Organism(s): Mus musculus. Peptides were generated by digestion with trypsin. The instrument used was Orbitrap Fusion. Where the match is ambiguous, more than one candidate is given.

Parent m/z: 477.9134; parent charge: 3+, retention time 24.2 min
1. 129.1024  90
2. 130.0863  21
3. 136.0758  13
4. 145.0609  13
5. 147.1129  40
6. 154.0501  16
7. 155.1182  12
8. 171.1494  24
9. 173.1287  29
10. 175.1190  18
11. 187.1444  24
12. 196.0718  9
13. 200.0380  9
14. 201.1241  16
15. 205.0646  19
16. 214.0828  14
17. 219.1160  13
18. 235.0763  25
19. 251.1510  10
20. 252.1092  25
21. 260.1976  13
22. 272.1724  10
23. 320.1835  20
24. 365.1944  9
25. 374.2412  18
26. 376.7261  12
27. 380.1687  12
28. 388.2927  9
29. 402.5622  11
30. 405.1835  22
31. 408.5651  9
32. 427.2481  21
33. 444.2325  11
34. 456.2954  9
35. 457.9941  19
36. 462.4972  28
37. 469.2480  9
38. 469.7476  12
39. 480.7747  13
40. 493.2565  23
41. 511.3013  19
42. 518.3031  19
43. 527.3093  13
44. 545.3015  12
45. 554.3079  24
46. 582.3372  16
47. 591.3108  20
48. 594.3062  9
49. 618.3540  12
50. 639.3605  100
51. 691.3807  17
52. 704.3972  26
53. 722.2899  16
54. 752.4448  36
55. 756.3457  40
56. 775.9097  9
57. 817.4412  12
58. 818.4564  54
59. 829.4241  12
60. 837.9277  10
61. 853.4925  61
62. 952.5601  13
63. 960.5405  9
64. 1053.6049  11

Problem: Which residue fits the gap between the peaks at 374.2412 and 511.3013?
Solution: Taking the difference yields 137.0601, in agreement with histidine (H), residue mass 137.0589.

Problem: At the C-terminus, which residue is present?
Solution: K = lysine.

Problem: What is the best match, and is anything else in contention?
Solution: GSSM[Oxidation]TVTLGAHNIK
Reliability: 99%

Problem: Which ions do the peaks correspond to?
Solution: 129.1024 (y1-H2O), 130.0863 (y1-NH3), 145.0609 (b2), 147.1129 (y1), 214.0828 (b3-H2O), 260.1976 (y2), 320.1835 (y6++), 365.1944 (HNI internal), 374.2412 (y3), 376.7261 (y7++), 380.1687 (GAHN internal), 427.2481 (y8++), 511.3013 (y4), 518.3031 (y10-H2O++), 527.3093 (y10++), 582.3372 (y5), 639.3605 (y6), 752.4448 (y7), 853.4925 (y8), 952.5601 (y9), 1053.6049 (y10)

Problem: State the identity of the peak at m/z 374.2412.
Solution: For m/z 374.2412, the assignment is y3: the last 3 residues (NIK), charge 1+.

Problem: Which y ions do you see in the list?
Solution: y1, y2, y3, y4, y5, y6, y7, y8, y9 and y10.

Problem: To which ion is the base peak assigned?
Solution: m/z 639.3605 = y6; the last 6 residues (GAHNIK), charge 1+.